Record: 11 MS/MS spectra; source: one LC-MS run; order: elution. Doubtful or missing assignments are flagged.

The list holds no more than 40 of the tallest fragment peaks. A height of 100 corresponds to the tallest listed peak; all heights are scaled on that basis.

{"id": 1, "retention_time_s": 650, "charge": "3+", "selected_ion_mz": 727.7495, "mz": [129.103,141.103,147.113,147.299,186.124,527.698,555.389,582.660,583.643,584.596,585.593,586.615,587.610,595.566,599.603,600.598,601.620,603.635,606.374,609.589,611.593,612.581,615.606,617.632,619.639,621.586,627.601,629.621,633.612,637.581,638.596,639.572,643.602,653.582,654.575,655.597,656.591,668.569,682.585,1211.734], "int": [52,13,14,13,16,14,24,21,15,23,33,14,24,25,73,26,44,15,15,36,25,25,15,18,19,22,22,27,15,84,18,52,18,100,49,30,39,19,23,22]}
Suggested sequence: K(cam)AQAEAEGKPSESKKPIVVK [unlikely, 10%]; alternatively KAQAE(cam)AEGKPSESKKPIVVK [unlikely, 10%]; alternatively KAQAEAE(cam)GKPSESKKPIVVK [unlikely, 10%]; alternatively KAQAEAEGK(cam)PSESKKPIVVK [unlikely, 5%]
Localization is not certain.
Peak assignments (top candidate):
129.103 y(1)-18
147.113 y(1)
555.389 y(5)
606.374 y(11)^2
1211.734 y(11)

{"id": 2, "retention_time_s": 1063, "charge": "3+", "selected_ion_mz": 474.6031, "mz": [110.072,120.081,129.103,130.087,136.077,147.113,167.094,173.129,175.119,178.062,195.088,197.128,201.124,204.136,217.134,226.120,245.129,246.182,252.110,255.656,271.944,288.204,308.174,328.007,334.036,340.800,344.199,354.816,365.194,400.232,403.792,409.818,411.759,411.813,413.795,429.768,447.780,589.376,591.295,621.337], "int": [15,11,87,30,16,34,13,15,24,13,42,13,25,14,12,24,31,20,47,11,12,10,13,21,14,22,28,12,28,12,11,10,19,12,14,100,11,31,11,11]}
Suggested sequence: GHLPE(cam)NKPFVVK [possible, 55%]; alternatively GH(cam)LPENKPFVVK [unlikely, 10%]; alternatively (cam)-GHLPENKPFVVK [unlikely, 5%]
Localization is not certain.
Peak assignments (top candidate):
110.072 immonium H
120.081 immonium F
129.103 y(1)-18
130.087 y(1)-17
147.113 y(1)
167.094 a(2)
173.129 y(3)^2
195.088 b(2)
246.182 y(2)
308.174 b(3)
344.199 PFV internal
589.376 y(5)
591.295 b(5)

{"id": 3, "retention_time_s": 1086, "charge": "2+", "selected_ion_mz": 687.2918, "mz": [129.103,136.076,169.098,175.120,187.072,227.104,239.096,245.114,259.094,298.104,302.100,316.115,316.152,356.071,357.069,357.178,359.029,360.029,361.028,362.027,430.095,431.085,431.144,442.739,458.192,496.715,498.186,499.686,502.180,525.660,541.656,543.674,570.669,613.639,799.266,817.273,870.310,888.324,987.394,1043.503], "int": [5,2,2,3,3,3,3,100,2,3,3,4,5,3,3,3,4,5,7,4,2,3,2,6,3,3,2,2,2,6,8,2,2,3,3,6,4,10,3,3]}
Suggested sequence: DGEEGEEAAVAAPE [confident, 99%]
Theoretical neutral mass: 1372.5630 Da; Matched intensity: 59%; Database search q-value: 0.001; Termini: one end was not made by the enzyme; Order taken from the database: D1-E3, G5-A9, P13-E14
Peak assignments:
169.098 AP internal
187.072 GE internal
227.104 y(2)-18
245.114 y(2)
259.094 EE internal
298.104 GEE-18 internal
302.100 b(3)
316.115 GEE internal
316.152 y(3)
431.144 b(4)
870.310 b(9)-18
888.324 b(9)
987.394 b(10)

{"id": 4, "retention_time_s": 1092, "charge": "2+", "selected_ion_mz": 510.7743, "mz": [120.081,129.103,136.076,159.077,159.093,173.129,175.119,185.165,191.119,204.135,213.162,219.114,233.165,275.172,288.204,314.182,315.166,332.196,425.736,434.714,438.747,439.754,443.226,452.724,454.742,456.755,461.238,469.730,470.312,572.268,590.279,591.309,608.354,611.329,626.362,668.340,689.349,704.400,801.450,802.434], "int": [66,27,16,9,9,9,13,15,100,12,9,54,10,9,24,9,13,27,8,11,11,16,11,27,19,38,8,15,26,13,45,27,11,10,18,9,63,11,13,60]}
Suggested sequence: AFLVEEQK(cam) [possible, 45%]; alternatively AFLVEE(cam)QK [unlikely, 20%]
Localization is not certain.
Peak assignments (top candidate):
120.081 immonium F
185.165 LV-28 internal
191.119 a(2)
204.135 y(1)
213.162 LV internal
219.114 b(2)
314.182 b(3)-18
315.166 y(2)-17
332.196 b(3)
443.226 y(3)-18
461.238 y(3)
572.268 y(4)-18
590.279 y(4)
689.349 b(6)
802.434 y(6)

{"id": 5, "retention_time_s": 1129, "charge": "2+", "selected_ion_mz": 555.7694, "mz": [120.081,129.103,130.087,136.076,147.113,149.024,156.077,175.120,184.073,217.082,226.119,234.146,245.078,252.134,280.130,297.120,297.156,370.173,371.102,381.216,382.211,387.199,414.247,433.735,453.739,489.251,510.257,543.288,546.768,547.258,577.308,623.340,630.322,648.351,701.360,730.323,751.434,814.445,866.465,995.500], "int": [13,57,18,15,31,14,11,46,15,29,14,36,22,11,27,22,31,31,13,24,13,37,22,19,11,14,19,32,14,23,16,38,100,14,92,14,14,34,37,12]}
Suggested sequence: N(deam)EDKLEFSK [confident, 98%]
Theoretical neutral mass: 1109.5241 Da; Matched intensity: 41%; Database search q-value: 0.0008; Order taken from the database: none
Peak assignments:
120.081 immonium F
129.103 y(1)-18
130.087 y(1)-17
147.113 y(1)
217.082 a(2)
234.146 y(2)
245.078 b(2)
381.216 y(3)
433.735 y(7)^2
489.251 y(8)-18^2
510.257 y(4)
546.768 parent-18^2
547.258 parent-17^2
623.340 y(5)
730.323 b(6)
751.434 y(6)
866.465 y(7)
995.500 y(8)

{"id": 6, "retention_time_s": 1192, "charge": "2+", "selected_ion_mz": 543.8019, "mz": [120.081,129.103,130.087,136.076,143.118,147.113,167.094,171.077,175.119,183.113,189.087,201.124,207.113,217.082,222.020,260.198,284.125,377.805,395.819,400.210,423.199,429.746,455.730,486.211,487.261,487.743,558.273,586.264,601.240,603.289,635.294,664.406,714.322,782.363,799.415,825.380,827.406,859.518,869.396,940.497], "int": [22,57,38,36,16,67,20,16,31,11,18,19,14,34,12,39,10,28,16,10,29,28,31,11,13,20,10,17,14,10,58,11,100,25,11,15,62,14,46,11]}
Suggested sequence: LDH(cam)YQILK [probable, 85%]
Theoretical neutral mass: 1085.5869 Da; Matched intensity: 55%; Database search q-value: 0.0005; Order taken from the database: none
Peak assignments:
129.103 y(1)-18
130.087 y(1)-17
136.076 immonium Y
147.113 y(1)
201.124 a(2)
260.198 y(2)
423.199 b(3)
429.746 y(6)^2
486.211 H(cam)YQ internal
487.261 y(7)^2
558.273 a(4)
586.264 b(4)
601.240 DH(cam)YQ internal
664.406 y(5)
714.322 b(5)
799.415 a(6)
827.406 b(6)
940.497 b(7)

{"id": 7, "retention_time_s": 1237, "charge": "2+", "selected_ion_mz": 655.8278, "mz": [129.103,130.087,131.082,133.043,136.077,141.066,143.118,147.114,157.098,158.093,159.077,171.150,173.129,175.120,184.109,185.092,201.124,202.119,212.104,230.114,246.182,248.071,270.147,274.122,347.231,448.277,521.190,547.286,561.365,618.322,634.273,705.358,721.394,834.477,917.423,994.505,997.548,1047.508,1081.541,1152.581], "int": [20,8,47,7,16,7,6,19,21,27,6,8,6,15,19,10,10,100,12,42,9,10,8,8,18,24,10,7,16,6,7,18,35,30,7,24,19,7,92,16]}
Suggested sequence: (cam)-TASC(cam)LC(cam)LTTVK [likely, 80%]
Peak assignments:
129.103 y(1)-18
130.087 y(1)-17
131.082 a(1)
133.043 immonium C(cam)
147.114 y(1)
159.077 b(1)
173.129 TV-28 internal
201.124 TV internal
202.119 a(2)
212.104 b(2)-18
230.114 b(2)
246.182 y(2)
248.071 SC(cam) internal
274.122 C(cam)L internal
347.231 y(3)
448.277 y(4)
521.190 SC(cam)LC(cam) internal
561.365 y(5)
721.394 y(6)
834.477 y(7)
994.505 y(8)
1081.541 y(9)
1152.581 y(10)

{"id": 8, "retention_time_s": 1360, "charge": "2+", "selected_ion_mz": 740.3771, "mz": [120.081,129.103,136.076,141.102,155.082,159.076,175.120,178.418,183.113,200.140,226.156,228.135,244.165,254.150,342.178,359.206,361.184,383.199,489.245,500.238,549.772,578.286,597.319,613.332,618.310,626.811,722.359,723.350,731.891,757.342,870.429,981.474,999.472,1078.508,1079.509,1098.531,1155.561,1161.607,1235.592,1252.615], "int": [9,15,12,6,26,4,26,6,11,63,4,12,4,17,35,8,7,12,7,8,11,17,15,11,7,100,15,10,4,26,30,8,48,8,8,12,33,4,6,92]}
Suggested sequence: NLPGVELC(cam)HVE(cam)R [likely, 70%]; alternatively NLPGVELC(cam)H(cam)VER [unlikely, 5%]
Localization is not certain.
Peak assignments (top candidate):
155.082 PG internal
175.120 y(1)
200.140 a(2)
228.135 b(2)
254.150 PGV internal
361.184 y(2)
500.238 y(7)^2
549.772 y(8)^2
578.286 y(9)^2
626.811 y(10)^2
757.342 y(5)
870.429 y(6)
999.472 y(7)
1098.531 y(8)
1155.561 y(9)
1235.592 y(10)-17
1252.615 y(10)

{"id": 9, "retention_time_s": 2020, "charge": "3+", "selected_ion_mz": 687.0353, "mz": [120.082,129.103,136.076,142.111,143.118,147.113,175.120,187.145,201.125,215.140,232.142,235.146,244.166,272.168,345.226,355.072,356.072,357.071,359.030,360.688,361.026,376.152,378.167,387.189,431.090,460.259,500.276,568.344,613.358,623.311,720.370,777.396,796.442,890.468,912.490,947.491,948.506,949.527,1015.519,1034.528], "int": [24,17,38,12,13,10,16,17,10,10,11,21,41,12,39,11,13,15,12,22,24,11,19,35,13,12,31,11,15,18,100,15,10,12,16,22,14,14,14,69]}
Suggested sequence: TLD(cam)LIGNQISGGIPYDIGR [likely, 80%]; alternatively (cam)-TLDLIGNQISGGIPYDIGR [unlikely, 5%]
Localization is not certain.
Peak assignments (top candidate):
136.076 immonium Y
175.120 y(1)
187.145 a(2)
201.125 IS internal
215.140 b(2)
232.142 y(2)
345.226 y(3)
360.688 y(6)^2
376.152 PYD internal
387.189 b(3)
500.276 b(4)
613.358 b(5)
623.311 y(5)
720.370 y(6)
890.468 y(8)
912.490 b(8)
947.491 y(9)
1034.528 y(10)

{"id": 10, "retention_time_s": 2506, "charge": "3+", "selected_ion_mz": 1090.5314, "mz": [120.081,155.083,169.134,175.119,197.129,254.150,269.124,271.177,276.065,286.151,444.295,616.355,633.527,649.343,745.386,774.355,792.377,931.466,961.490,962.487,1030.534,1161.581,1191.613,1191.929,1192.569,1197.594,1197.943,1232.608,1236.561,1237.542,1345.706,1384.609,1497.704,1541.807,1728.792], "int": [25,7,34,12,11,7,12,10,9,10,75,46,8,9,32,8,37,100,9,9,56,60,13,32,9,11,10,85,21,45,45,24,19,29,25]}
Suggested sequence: ERPFFN(deam)GLC(cam)DFLSSGPVIAMVWEGDGVIR [probable, 95%]
Theoretical neutral mass: 3268.5685 Da; Matched intensity: 87%; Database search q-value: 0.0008; Order taken from the database: E1-R2, P3-N6, G7-L8, C9-D10, S13-G15, P16-V17, G24-D25, G26-I28
Peak assignments:
120.081 immonium F
155.083 GP internal
169.134 PV-28 internal
175.119 y(1)
197.129 PV internal
254.150 GPV internal
269.124 b(2)-17
271.177 y(2)-17
276.065 C(cam)D internal
286.151 b(2)
444.295 y(4)
616.355 y(6)
745.386 y(7)
774.355 b(6)-18
792.377 b(6)
931.466 y(8)
962.487 b(8)
1030.534 y(9)
1161.581 y(10)
1232.608 y(11)
1237.542 b(10)
1345.706 y(12)
1384.609 b(11)
1497.704 b(12)
1541.807 y(14)
1728.792 b(15)

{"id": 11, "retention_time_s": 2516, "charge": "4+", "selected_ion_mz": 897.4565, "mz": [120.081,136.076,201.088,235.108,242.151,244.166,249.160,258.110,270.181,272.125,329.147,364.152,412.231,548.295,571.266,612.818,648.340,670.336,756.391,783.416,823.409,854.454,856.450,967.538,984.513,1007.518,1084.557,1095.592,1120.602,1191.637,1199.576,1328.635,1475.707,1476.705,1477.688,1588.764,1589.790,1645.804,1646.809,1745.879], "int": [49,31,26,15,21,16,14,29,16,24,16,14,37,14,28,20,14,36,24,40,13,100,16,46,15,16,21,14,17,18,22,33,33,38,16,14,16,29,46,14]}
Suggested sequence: FQSHAVLALQEAAEAYLVGLFEDTNLC(cam)AIH(cam)AK [likely, 70%]
Peak assignments:
120.081 immonium F
136.076 immonium Y
201.088 EA internal
235.108 AY internal
242.151 LQ internal
258.110 QE internal
270.181 LVG internal
272.125 EAA internal
329.147 QEA internal
364.152 EAY internal
412.231 y(3)
548.295 b(10)^2
571.266 b(5)
612.818 b(11)^2
648.340 b(12)^2
670.336 b(6)
756.391 y(6)
783.416 b(7)
823.409 y(14)^2
854.454 b(8)
967.538 b(9)
1084.557 y(9)
1095.592 b(10)
1199.576 y(10)
1328.635 y(11)
1475.707 y(12)
1476.705 y(12) iso1
1588.764 y(13)
1645.804 y(14)
1646.809 y(14) iso1

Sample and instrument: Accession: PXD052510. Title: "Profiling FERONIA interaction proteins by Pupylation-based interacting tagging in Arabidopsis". The sample under study is from Arabidopsis thaliana. Proteins were proteolysed with trypsin. Peptides were fragmented with HCD and the spectra were recorded on Orbitrap Fusion Lumos.